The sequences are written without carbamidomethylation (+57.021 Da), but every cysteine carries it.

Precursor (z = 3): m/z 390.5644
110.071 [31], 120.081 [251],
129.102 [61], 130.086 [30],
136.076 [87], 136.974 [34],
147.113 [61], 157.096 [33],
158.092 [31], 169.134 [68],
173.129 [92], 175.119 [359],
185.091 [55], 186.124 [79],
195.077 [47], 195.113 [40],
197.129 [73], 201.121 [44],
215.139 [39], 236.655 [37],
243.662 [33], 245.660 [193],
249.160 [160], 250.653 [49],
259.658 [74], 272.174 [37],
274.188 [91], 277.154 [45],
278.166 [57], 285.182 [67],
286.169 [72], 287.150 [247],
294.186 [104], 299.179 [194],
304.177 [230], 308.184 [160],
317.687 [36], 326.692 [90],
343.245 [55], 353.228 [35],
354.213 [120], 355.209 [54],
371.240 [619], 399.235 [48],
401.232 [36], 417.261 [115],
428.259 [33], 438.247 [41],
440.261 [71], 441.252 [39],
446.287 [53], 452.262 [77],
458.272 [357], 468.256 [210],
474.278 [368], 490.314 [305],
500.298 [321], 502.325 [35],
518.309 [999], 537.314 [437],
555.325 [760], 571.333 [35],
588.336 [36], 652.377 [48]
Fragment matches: immonium F at 120.081, internal PS-28 at 157.096, y1-17 at 158.092, internal PV-28 at 169.134, y1 at 175.119, internal PS at 185.091, y3^2 at 186.124, internal PP at 195.113, internal PV at 197.129, internal LT at 215.139, b4-18^2 at 250.653, b4^2 at 259.658, y2 at 274.188, y5^2 at 278.166, b2-18 at 286.169, b2-17 at 287.150, b5-18^2 at 299.179, b2 at 304.177, b5^2 at 308.184, y6-18^2 at 317.687, y6^2 at 326.692, y3-18 at 353.228, y3-17 at 354.213, y3 at 371.240, b3 at 417.261, y4-18 at 440.261, y4 at 458.272, a4 at 490.314, b4-18 at 500.298, b4 at 518.309, y5-18 at 537.314, y5 at 555.325, y6 at 652.377
Peptide call: FRLTPPSPVR, probability 0.99
Formula: C54H88N16O13
Theoretical neutral mass: 1168.6717 Da
Error: -0.3 ppm
Bond coverage: 8 of 9
Observed mass: 1168.671 Da
Residues whose order the peaks leave open: F1-R2

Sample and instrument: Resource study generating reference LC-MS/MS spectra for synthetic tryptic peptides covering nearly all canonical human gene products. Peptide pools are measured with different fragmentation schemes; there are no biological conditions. Sample details: run type: standard. MS2 fragmentation method: HCD. These are synthetic peptides, not a digest.